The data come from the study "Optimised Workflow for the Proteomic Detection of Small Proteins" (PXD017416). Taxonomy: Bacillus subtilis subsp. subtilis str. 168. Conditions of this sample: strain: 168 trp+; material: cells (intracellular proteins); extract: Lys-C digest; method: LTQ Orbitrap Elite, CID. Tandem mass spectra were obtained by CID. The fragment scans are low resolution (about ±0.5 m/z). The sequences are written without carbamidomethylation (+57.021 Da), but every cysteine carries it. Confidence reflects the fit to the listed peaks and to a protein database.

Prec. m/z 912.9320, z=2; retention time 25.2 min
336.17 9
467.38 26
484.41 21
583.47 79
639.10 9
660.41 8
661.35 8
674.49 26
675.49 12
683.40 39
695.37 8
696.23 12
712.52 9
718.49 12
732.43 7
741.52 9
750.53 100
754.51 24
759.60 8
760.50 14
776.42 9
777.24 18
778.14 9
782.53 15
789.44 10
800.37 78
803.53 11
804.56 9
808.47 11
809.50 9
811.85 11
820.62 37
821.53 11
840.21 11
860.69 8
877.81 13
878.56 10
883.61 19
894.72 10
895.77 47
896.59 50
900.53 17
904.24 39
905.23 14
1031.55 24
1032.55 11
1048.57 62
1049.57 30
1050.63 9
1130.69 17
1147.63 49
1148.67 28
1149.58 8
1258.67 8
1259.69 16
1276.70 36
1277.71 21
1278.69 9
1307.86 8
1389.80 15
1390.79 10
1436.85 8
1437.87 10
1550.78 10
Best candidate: ANSYLEVMNERENQK
Estimated probability: 99%
Chemical formula: C75H121N23O28S
Monoisotopic mass: 1823.8472 Da
Precursor mass error: +1.2 ppm
Bond coverage: 10 of 14
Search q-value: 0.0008
Protein match: Uncharacterized protein YjlC (yjlC, O34633)
Taxon: Bacillus subtilis
Precursor neutral mass: 1823.849 Da
Residues whose order the peaks leave open: A1-N2, M8-N9, R11-E12, Q14-K15
Assignments: 639.10 [y10 2+], 660.41 [b6-H2O], 674.49 [y5], 675.49 [y5 M+1], 695.37 [y11 2+], 760.50 [b7-NH3], 777.24 [y12 2+], 803.53 [y6], 820.62 [y13 2+], 900.53 [y7-NH3], 904.24 [precursor-H2O 2+], 1031.55 [y8-NH3], 1032.55 [y8-NH3 M+1], 1048.57 [y8], 1049.57 [y8 M+1], 1147.63 [y9], 1148.67 [y9 M+1], 1258.67 [y10-H2O], 1259.69 [y10-NH3], 1276.70 [y10], 1277.71 [y10 M+1], 1389.80 [y11], 1390.79 [y11 M+1], 1436.85 [b12], 1550.78 [b13]